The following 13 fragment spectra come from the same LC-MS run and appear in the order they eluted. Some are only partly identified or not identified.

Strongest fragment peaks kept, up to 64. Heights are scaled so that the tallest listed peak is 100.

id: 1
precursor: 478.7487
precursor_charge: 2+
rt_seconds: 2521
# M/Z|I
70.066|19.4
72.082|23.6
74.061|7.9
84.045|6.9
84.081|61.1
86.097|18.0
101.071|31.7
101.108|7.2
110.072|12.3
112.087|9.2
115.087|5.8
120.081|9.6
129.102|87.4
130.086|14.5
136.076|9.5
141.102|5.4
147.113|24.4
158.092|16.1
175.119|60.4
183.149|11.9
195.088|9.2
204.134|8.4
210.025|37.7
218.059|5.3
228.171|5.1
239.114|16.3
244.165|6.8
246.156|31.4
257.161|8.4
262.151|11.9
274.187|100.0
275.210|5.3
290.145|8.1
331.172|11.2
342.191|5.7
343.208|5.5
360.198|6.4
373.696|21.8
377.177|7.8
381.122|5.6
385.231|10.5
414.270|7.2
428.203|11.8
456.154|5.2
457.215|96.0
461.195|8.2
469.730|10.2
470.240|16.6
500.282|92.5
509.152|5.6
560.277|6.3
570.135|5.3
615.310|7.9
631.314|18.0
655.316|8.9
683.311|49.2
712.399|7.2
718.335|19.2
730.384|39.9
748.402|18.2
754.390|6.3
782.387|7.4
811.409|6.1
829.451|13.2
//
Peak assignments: Imm-P at 70.066, Imm-V at 72.082, Imm-E-H2O at 84.045, a1 at 101.071, Imm-R-NH3 at 112.087, a2 at 158.092, y1 at 175.119, y2-NH3 at 257.161, y2 at 274.187, b3 at 342.191, b4 at 457.215, parent-NH3^2+ at 470.240, y4 at 500.282, y5 at 615.310, a6 at 655.316, b6 at 683.311, y6-NH3 at 754.390, y7-NH3 at 811.409
Sequences that fit:
* [Carbamidomethyl]-AGRDPEVR: tentative

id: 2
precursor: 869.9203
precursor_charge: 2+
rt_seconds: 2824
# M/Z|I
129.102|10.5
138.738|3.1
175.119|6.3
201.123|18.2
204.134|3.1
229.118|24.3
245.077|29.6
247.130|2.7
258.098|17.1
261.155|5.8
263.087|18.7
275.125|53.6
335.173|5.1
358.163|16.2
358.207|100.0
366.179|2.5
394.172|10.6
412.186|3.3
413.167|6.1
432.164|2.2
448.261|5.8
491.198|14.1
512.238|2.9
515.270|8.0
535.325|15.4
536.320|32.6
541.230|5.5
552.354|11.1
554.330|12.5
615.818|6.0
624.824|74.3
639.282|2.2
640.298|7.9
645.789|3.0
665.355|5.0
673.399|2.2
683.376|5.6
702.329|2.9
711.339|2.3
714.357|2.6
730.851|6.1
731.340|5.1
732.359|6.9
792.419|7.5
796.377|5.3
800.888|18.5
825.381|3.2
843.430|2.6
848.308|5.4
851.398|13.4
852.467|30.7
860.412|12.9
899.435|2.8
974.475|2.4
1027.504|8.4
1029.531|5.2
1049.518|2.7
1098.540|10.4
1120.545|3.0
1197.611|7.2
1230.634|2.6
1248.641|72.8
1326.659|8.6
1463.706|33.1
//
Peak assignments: y1-H2O at 129.102, a2 at 247.130, b2 at 275.125, y3 at 335.173, internal-HEV at 366.179, b3-H2O at 394.172, b3 at 412.186, y4 at 448.261, b4 at 541.230, b5 at 640.298, b12^2+ at 645.789, b13^2+ at 702.329, b6 at 711.339, y6 at 714.357, b14^2+ at 730.851, y14^2+ at 732.359, b15^2+ at 796.377, y15^2+ at 800.888, y7-NH3 at 825.381, parent-H2O^2+ at 860.412, y8 at 899.435, y10 at 1027.504, y11 at 1098.540, y12 at 1197.611, y13 at 1326.659, y14 at 1463.706
Sequences that fit:
* HHHEVAGAGQHELGMK with an M+1 precursor: firm
Formula: C73H112N26O22S | Share of listed intensity explained: 29%

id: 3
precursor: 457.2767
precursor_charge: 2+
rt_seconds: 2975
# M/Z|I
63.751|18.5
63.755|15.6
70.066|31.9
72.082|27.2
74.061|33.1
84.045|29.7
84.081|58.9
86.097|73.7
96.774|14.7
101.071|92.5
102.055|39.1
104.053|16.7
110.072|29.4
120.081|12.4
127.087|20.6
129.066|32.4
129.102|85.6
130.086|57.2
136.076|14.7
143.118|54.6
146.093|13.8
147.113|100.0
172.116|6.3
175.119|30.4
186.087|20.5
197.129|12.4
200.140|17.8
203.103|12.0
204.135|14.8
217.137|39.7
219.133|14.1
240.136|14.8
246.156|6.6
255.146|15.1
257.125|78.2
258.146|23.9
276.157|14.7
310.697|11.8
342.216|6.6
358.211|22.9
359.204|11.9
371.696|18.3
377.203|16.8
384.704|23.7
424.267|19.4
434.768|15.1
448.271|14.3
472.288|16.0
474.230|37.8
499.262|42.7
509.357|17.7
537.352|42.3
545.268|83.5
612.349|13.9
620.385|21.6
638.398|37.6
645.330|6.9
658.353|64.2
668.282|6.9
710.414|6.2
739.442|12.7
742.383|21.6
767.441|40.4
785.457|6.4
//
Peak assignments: Imm-P at 70.066, Imm-T at 74.061, Imm-E-H2O at 84.045, Imm-K-NH3 at 84.081, Imm-L/I at 86.097, Imm-E at 102.055, y1-H2O at 129.102, y1-NH3 at 130.086, y1 at 147.113, y2-H2O at 258.146, y2 at 276.157, b5-H2O^2+ at 310.697, y3 at 377.203, b3 at 424.267, parent-H2O^2+ at 448.271, a4 at 509.357, b4 at 537.352, b5-H2O at 620.385, b5 at 638.398, a6 at 739.442, b6 at 767.441
Sequences that fit:
* [Carbamidomethyl]-RPLITEK: speculative

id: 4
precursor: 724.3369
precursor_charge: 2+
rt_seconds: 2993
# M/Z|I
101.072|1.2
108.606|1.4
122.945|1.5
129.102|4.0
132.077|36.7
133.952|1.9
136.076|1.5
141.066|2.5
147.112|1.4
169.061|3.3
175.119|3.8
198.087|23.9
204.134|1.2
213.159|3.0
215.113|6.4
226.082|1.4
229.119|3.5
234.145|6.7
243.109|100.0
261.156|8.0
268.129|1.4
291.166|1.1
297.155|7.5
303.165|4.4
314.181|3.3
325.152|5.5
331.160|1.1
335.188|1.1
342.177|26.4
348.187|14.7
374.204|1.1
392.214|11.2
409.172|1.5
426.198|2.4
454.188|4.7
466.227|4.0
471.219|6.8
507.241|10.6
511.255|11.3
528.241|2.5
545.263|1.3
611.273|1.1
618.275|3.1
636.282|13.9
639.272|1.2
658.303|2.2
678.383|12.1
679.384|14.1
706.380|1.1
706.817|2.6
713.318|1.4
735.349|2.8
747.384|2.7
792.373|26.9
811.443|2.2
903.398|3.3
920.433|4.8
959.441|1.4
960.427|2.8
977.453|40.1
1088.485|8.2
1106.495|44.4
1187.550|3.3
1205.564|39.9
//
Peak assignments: Imm-Q at 101.072, y1-H2O at 129.102, y1 at 147.112, a2 at 215.113, b2-NH3 at 226.082, internal-VE at 229.119, y2 at 234.145, b2 at 243.109, a3 at 314.181, b3-NH3 at 325.152, b3 at 342.177, y4-H2O at 374.204, y4 at 392.214, b4-NH3 at 454.188, b4 at 471.219, y5 at 507.241, b5 at 528.241, y6-H2O at 618.275, y6 at 636.282, b6-NH3 at 639.272, y13-H2O^2+ at 658.303, b7 at 713.318, y7 at 735.349, y8 at 792.373, y9-NH3 at 903.398, y9 at 920.433, y10-H2O at 959.441, y10-NH3 at 960.427, y10 at 977.453, y11-H2O at 1088.485, y11 at 1106.495, y12-H2O at 1187.550, y12 at 1205.564
Sequences that fit:
* [Carbamidomethyl]-GQVEGQGVEDGTSK: tentative

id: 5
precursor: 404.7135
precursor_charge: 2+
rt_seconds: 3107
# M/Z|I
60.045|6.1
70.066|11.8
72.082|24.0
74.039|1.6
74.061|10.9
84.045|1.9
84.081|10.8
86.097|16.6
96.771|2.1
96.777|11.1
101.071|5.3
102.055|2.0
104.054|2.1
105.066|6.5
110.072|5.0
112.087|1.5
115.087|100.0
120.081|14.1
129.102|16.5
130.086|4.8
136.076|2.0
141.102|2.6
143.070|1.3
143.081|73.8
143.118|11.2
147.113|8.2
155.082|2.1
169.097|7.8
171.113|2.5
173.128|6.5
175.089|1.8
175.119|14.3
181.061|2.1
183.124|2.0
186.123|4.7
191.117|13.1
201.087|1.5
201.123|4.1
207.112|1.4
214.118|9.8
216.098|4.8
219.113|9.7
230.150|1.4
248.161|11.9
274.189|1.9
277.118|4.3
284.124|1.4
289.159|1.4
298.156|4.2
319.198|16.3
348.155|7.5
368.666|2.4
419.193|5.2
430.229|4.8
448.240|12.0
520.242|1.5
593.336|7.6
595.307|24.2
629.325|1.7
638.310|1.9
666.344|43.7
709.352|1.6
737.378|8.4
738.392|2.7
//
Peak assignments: Imm-T at 74.061, Imm-E-H2O at 84.045, Imm-K-NH3 at 84.081, Imm-E at 102.055, a2 at 115.087, Imm-F at 120.081, y1-H2O at 129.102, y1-NH3 at 130.086, b2 at 143.081, y1 at 147.113, a3 at 186.123, internal-AF-CO at 191.117, internal-EA at 201.087, b3 at 214.118, internal-AF at 219.113, y2-H2O at 230.150, y2 at 248.161, internal-FE at 277.118, y5^2+ at 298.156, y3 at 319.198, internal-AFE at 348.155, internal-AAFE at 419.193, y4-H2O at 430.229, y4 at 448.240, y5 at 595.307, y6 at 666.344, y7 at 737.378
Sequences that fit:
* AAAFEATK: firm
Formula: C36H57N9O12 | Share of listed intensity explained: 70% | Cleavage: one end was not made by the enzyme

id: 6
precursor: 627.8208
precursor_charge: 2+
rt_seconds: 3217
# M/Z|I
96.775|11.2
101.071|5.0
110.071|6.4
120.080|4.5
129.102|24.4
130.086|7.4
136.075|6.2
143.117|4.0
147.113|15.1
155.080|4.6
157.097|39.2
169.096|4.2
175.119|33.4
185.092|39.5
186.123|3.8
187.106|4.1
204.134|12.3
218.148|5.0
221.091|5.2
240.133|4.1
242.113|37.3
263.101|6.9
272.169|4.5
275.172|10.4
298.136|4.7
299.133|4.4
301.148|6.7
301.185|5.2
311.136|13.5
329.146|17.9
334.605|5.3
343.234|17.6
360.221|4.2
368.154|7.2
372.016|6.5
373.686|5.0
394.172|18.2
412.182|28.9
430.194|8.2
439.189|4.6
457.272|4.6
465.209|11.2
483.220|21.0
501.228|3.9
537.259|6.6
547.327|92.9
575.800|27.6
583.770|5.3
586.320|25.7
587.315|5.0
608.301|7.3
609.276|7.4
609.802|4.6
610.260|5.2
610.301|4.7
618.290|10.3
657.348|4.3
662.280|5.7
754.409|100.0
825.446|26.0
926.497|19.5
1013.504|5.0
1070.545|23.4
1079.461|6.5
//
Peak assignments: y1-H2O at 129.102, y1-NH3 at 130.086, y1 at 147.113, a2 at 157.097, internal-AP at 169.096, b2 at 185.092, y2 at 218.148, internal-APA at 240.133, b3 at 242.113, a4 at 301.148, b4-H2O at 311.136, b4 at 329.146, y4 at 360.221, b5-H2O at 412.182, b5 at 430.194, b6-H2O at 483.220, b6 at 501.228, y6 at 586.320, y7 at 657.348, y8 at 754.409, y9 at 825.446, y10 at 926.497, y12 at 1070.545
Sequences that fit:
* [Delta:H(2)C(2)]-SAGSTAPAPEAAAK: fair

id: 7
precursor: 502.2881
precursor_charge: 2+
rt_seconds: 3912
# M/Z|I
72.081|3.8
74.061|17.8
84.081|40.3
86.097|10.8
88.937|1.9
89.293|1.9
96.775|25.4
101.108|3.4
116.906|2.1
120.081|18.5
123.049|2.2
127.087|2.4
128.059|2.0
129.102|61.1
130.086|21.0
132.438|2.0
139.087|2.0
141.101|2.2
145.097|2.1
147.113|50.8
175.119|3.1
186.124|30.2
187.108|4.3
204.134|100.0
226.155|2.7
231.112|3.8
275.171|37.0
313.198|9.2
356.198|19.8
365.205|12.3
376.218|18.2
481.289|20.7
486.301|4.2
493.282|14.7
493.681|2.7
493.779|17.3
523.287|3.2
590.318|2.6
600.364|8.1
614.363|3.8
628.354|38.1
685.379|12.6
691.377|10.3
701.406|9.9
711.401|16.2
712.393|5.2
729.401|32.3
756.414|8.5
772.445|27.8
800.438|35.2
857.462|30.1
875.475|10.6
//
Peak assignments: Imm-V at 72.081, Imm-T at 74.061, Imm-K-NH3 at 84.081, Imm-K at 101.108, Imm-F at 120.081, y1-H2O at 129.102, y1-NH3 at 130.086, y1 at 147.113, y2-H2O at 186.124, y2-NH3 at 187.108, y2 at 204.134, y3 at 275.171, b2 at 313.198, b6-H2O^2+ at 356.198, b6^2+ at 365.205, y4 at 376.218, b4 at 481.289, parent-H2O^2+ at 493.282, parent-NH3^2+ at 493.779, y5 at 523.287, a5 at 600.364, b5 at 628.354, y7 at 691.377, a6 at 701.406, b6 at 729.401, a7 at 772.445, b7 at 800.438, b8 at 857.462
Sequences that fit:
* [Carbamidomethyl]-RVPAFTAGK: fair

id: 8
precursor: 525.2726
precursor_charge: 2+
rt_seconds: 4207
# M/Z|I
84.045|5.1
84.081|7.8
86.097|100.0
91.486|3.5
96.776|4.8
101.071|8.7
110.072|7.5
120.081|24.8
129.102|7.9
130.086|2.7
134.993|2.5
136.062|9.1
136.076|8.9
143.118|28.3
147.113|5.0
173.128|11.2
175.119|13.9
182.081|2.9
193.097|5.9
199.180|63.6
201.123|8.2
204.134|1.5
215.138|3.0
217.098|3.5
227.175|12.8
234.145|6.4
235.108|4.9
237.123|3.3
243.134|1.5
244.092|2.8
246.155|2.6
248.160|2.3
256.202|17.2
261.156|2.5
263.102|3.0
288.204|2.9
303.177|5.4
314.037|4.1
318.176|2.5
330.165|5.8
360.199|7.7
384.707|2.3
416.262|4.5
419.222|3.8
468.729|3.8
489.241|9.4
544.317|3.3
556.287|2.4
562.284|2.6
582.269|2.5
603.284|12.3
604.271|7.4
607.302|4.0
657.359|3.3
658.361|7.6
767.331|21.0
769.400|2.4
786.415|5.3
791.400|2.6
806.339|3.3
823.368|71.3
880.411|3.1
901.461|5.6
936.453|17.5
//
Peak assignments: -
Sequences that fit: not identified

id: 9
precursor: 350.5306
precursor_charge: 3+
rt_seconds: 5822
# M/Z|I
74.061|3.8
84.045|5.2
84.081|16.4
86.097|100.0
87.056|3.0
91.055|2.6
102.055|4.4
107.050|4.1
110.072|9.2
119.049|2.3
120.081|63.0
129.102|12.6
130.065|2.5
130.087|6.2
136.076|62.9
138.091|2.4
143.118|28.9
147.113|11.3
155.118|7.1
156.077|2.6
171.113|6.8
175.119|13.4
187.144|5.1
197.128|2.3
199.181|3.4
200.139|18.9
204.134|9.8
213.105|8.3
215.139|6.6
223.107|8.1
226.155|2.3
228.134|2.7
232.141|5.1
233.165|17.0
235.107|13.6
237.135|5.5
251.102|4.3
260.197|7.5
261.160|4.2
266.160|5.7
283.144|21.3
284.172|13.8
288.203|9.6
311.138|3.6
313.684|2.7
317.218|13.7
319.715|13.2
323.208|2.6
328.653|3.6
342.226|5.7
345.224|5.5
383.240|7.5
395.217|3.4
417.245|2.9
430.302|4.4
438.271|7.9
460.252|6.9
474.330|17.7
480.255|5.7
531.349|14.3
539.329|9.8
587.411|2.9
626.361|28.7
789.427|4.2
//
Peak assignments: y1^2+ at 74.061, Imm-K-NH3 at 84.081, Imm-L/I at 86.097, Imm-H at 110.072, Imm-F at 120.081, y1-H2O at 129.102, y1-NH3 at 130.087, Imm-Y at 136.076, y1 at 147.113, internal-YS-CO at 223.107, a2 at 233.165, internal-VH at 237.135, internal-YS at 251.102, b2 at 261.160, y2-H2O at 266.160, internal-FY-CO at 283.144, y2 at 284.172, internal-FY at 311.138, y6^2+ at 313.684, y3 at 383.240, y7^2+ at 395.217, y5 at 539.329, y6 at 626.361, y7 at 789.427
Sequences that fit:
* LFYSGVVHK: firm
Formula: C51H76N12O12 | Share of listed intensity explained: 60% | Cleavage: one end was not made by the enzyme

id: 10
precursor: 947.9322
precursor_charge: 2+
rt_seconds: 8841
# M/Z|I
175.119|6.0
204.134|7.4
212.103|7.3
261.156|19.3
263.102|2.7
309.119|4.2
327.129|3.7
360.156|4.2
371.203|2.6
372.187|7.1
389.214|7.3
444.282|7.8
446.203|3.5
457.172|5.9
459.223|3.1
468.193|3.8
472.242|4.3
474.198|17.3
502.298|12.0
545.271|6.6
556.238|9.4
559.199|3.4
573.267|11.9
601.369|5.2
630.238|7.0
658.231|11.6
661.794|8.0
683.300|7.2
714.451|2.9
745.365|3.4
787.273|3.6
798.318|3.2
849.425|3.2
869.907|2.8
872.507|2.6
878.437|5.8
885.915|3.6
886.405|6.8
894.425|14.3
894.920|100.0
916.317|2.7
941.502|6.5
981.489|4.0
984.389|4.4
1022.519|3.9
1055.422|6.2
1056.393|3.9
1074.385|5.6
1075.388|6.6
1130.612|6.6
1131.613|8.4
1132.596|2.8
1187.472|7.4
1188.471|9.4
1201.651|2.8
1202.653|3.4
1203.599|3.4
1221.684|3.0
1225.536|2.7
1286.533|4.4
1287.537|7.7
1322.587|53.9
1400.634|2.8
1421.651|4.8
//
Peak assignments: y1 at 175.119, b2 at 212.103, b3-H2O at 309.119, b3 at 327.129, internal-PDF at 360.156, a4 at 446.203, b4-NH3 at 457.172, internal-PDFV at 459.223, b4 at 474.198, a5 at 545.271, b5-NH3 at 556.238, b5 at 573.267, y12^2+ at 661.794, y5 at 683.300, y6 at 798.318, b9-NH3 at 894.425, y8 at 984.389, y9 at 1055.422, y11 at 1225.536, y12 at 1322.587, y13 at 1421.651
Sequences that fit:
* NPDFVPGIAGEN[Deamidated]ETYDR: good
Formula: C82H119N21O31 | Share of listed intensity explained: 36%

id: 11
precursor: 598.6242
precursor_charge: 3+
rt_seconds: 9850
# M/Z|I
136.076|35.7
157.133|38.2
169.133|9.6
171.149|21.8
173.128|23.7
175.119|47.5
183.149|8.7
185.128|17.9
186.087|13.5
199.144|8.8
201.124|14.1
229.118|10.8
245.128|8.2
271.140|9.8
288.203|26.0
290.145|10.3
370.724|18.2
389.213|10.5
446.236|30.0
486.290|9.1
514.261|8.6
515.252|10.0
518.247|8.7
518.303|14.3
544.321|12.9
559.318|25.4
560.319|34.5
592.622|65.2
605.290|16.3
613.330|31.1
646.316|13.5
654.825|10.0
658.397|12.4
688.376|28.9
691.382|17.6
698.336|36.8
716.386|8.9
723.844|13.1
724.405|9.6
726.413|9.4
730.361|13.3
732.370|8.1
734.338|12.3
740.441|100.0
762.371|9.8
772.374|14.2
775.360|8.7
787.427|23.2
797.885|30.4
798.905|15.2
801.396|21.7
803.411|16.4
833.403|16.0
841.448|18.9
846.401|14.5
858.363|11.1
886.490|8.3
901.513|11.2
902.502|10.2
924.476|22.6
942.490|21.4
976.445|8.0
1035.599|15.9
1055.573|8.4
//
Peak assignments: y1 at 175.119, b3 at 271.140, y2 at 290.145, y3 at 389.213, y4 at 518.247, parent-H2O^3+ at 592.622, y10^2+ at 605.290, y5 at 646.316, y11^2+ at 654.825, y12^2+ at 698.336, y13^2+ at 762.371, y6 at 775.360, y14^2+ at 797.885, y15^2+ at 833.403, y7 at 846.401
Sequences that fit:
* QAAQSVIVEAEQEVDR with a sodium ion in place of a proton (+21.982 Da); the site is not settled: good

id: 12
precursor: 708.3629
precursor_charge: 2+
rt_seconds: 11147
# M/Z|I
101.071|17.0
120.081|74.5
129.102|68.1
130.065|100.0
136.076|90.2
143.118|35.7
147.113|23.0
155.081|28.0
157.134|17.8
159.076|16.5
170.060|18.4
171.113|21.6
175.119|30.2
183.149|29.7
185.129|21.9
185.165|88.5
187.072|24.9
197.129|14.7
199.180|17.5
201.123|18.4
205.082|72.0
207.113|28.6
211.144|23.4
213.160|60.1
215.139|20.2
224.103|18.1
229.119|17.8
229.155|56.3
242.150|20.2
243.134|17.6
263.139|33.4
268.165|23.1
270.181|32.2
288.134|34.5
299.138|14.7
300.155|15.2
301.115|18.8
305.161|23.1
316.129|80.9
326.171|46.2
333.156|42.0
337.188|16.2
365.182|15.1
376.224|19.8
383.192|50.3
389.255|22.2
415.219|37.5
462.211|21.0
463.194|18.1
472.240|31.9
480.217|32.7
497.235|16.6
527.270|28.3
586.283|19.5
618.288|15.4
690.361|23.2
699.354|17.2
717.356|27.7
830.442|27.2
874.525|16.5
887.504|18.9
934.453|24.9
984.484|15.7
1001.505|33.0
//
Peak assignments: Imm-Q at 101.071, Imm-F at 120.081, a2 at 185.165, y2-H2O at 187.072, y2 at 205.082, b2 at 213.160, internal-GPL at 268.165, b3 at 270.181, y3-H2O at 300.155, internal-N[Deamidated]GQ at 301.115, internal-PLD at 326.171, internal-GPLD at 383.192, y4 at 415.219, y5 at 472.240, y6 at 586.283, b7 at 717.356, b8 at 830.442, b10-NH3 at 984.484, b10 at 1001.505
Sequences that fit:
* VIGFN[Deamidated]GQINGPLDA: good
Formula: C63H98N16O21 | Share of listed intensity explained: 36%

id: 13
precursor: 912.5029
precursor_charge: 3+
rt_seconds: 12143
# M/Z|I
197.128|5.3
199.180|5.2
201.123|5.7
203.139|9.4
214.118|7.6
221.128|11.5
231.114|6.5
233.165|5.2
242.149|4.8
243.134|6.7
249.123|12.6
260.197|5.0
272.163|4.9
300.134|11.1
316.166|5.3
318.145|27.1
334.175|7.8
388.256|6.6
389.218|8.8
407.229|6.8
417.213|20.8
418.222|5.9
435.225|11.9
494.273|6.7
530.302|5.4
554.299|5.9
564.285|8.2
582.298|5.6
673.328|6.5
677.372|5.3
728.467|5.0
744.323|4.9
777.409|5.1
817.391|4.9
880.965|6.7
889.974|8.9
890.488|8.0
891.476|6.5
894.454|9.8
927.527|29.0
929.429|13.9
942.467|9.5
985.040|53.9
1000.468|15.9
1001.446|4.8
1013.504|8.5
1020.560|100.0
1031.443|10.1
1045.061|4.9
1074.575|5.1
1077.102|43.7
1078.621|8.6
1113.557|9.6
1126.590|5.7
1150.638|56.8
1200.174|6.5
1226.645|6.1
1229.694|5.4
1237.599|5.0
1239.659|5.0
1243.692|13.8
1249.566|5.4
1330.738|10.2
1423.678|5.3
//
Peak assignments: a2 at 221.128, b2-H2O at 231.114, internal-QL at 242.149, b2 at 249.123, y2 at 260.197, internal-SVF-H2O at 316.166, b3-H2O at 318.145, internal-SVF at 334.175, y3 at 388.256, a4 at 407.229, b4-H2O at 417.213, b4 at 435.225, a5 at 554.299, b5-H2O at 564.285, b5 at 582.298, b6-H2O at 677.372, y6 at 728.467, y18^2+ at 927.527, y19^2+ at 985.040, y20^2+ at 1020.560, y21^2+ at 1077.102, y22^2+ at 1150.638, y23^2+ at 1200.174, y24^2+ at 1243.692
Sequences that fit:
* FTSVFIAN[Deamidated]GASGLRPITSADQLVQLK with an M+1 precursor: good
Formula: C123H200N32O38 | Share of listed intensity explained: 61%

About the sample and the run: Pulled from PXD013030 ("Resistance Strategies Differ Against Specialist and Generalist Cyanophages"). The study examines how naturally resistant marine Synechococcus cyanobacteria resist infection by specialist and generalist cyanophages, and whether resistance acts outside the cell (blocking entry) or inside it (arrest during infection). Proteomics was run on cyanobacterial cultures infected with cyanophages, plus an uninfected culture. Sample conditions: organism: Synechococcus; treatment: cyanophage infection. Digestion of the proteins employed trypsin. Mass spectrometer Q Exactive, fragmentation HCD.